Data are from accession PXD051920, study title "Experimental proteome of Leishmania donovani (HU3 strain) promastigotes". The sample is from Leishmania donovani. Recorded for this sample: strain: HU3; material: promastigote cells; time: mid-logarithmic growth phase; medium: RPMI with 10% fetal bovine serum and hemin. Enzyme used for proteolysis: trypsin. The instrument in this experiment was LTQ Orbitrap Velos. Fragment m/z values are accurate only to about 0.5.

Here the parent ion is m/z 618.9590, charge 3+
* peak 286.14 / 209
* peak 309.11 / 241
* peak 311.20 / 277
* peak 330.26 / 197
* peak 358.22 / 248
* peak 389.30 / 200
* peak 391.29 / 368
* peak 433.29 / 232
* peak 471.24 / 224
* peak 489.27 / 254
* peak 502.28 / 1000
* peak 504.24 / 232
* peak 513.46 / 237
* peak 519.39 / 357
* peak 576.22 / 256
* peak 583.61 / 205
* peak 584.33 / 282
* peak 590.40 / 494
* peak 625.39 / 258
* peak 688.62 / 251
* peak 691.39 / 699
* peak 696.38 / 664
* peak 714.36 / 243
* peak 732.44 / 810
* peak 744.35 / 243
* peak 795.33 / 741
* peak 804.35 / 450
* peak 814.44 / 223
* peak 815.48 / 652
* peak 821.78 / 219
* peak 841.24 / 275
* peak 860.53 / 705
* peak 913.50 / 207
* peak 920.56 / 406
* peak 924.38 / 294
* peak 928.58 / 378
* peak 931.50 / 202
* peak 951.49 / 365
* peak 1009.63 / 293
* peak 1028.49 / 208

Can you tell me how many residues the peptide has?
A total of 16 residues.

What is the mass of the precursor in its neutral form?
Neutral mass: 1853.855 Da; formula: (m/z − 1.00728) × 3.

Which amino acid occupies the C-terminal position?
Arginine (R)

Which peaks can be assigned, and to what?
502.28 (y4), 732.44 (y6), 860.53 (y7), 931.50 (y8), 625.39 (b5), 696.38 (b6), 924.38 (b8), 841.24 (b15^2), 714.36 (y6-H2O), 489.27 (b9-H2O^2), 795.33 (b7 or y14^2)

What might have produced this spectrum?
HEMVQAVEAQDDPVMR - 99%

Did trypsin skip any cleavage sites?
No site was missed.